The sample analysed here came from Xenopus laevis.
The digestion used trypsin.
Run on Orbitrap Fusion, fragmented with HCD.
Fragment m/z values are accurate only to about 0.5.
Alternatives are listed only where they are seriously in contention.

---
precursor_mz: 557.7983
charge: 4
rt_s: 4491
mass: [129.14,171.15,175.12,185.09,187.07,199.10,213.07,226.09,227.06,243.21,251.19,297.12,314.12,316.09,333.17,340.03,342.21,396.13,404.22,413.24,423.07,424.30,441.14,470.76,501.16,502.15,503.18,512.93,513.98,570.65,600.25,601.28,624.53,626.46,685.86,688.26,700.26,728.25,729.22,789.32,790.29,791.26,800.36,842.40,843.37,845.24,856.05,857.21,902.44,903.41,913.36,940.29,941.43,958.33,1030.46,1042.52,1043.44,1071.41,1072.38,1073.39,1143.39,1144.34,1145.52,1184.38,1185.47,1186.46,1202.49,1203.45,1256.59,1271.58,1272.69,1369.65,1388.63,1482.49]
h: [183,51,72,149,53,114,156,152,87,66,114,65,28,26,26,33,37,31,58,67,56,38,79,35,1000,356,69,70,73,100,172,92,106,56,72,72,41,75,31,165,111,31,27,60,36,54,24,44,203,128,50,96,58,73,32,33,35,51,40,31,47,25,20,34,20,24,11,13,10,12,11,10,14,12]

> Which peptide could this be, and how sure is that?
EDLTEVRDMLLANKVPASAR (secure, 99%)

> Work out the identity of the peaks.
175.12 = y(1)+, 251.19 = y(5)++, 316.09 = y(3)-NH3+, 333.17 = y(3)+, 340.03 = b(3)-H2O+, 404.22 = y(4)+, 441.14 = b(4)-H2O+, 501.16 = y(5)+, 502.15 = y(5)+ isotope, 570.65 = y(11)++ or b(15)-H2O+++, 600.25 = y(6)+, 624.53 = y(17)+++, 728.25 = y(7)+, 729.22 = y(7)+ isotope, 842.40 = y(8)+, 843.37 = b(7)+, 940.29 = b(8)-H2O+, 941.43 = b(8)-H2O+ isotope, 958.33 = b(8)+, 1071.41 = b(9)-H2O+, 1202.49 = b(10)+

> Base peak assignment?
m/z 501.16 is y(5)+: the last 5 residues (PASAR), charge 1+.